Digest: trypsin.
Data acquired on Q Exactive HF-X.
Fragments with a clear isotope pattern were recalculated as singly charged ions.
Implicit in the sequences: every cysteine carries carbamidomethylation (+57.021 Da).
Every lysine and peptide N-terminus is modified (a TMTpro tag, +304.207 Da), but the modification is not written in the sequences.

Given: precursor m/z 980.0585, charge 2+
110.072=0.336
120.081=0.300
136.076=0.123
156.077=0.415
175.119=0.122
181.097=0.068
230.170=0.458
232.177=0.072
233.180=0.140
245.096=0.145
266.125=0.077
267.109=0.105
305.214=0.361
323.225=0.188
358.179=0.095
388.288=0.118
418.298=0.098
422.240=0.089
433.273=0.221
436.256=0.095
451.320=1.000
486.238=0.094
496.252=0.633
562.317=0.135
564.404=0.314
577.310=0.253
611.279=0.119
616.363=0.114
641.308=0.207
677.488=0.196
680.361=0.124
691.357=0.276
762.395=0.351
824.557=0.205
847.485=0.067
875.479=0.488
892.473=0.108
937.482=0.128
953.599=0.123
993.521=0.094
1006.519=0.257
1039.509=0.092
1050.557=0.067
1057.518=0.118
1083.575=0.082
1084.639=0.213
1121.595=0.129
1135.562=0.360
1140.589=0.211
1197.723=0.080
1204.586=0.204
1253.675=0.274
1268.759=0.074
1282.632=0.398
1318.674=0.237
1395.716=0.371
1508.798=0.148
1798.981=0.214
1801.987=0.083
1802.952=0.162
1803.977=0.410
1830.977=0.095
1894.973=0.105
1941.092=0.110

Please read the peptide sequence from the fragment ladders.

The precursor is at m/z 980.0585, its charge is 2+, and its neutral mass is 1958.102 Da.

y series read C-terminus first; origin at water plus a proton (19.018):
y1 451.320: +432.302 = K(+304.21)
y2 564.404: +113.084 = L/I
y3 677.488: +113.084 = L/I
y4 824.557: +147.069 = F
y5 953.599: +129.042 = E
y6 1084.639: +131.040 = M
y7 1197.723: +113.084 = L/I
y8 1268.759: +71.036 = A
MH+ exceeds the last y ion by 690.35, corresponding to a gap, not read here

b-ion ladder, read starting at the N-terminus, from a single proton (1.007):
b1 433.273: +432.266 = Q with the terminal +304.21
b2 562.317: +129.044 = E
b3 691.357: +129.040 = E
b4 762.395: +71.038 = A
b5 875.479: +113.084 = L/I
b6 1006.519: +131.040 = M
b7 1135.562: +129.043 = E
b8 1282.632: +147.070 = F
b9 1395.716: +113.084 = L/I
b10 1508.798: +113.082 = L/I
Delta (MH+ - H2O - last b): 432.30 = K(+304.21)

Calculated mass 1958.104 Da; matched peptide QEEALMEFLIK. The mass differences alone cannot distinguish L from I.

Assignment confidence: 99%
Peak labels: 120.081 is imm(F), 305.214 is whole tag, 433.273 is b1, 451.320 is y1, 562.317 is b2, 564.404 is y2, 677.488 is y3, 691.357 is b3, 762.395 is b4, 824.557 is y4, 847.485 is a5, 875.479 is b5, 953.599 is y5, 1006.519 is b6, 1084.639 is y6, 1135.562 is b7, 1197.723 is y7, 1268.759 is y8, 1282.632 is b8, 1395.716 is b9, 1508.798 is b10